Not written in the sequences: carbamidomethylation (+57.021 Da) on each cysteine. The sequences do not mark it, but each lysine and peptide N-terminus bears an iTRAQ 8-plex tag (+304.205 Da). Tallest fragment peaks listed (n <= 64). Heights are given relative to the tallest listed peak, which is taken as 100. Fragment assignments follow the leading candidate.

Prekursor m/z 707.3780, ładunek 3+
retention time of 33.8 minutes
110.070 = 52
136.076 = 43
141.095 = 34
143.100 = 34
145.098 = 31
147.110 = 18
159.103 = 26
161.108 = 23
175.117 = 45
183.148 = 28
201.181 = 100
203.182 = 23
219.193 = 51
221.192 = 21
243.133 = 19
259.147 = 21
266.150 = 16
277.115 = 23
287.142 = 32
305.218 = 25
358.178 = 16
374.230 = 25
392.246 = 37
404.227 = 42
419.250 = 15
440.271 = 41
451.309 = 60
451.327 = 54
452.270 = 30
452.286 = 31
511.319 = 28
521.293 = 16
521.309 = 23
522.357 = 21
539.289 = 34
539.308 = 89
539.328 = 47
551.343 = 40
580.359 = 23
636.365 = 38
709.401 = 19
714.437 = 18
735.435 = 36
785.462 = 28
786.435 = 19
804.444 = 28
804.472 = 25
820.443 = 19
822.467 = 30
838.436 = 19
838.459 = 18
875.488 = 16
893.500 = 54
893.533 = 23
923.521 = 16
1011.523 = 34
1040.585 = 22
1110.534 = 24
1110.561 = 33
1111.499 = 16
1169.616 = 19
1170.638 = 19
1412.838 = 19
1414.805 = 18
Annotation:
b1 392.246
a2 511.319
b2-18 521.309
b2 539.308
y2 580.359
b3 636.365
y3 709.401
b4 735.435
b5-18 804.444
y4-18 820.443
b5 822.467
y4 838.436
b6-18 875.488
b6 893.500
b7 1040.585
b8 1169.616
Likeliest peptide: SFPVSAFEIEEEK (prob. 0.50); else SFPVSAFELEEEK (prob. 0.50)
The sequence fits with Ile and with Leu.

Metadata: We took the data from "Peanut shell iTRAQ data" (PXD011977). Sample organism: Arachis hypogaea. Conditions of this sample: run type: fraction series; material: shell; extract: high-pH reversed-phase peptide fraction; itraq channels: mixed treatment conditions. The protease used was trypsin. MS instrument: TripleTOF 5600.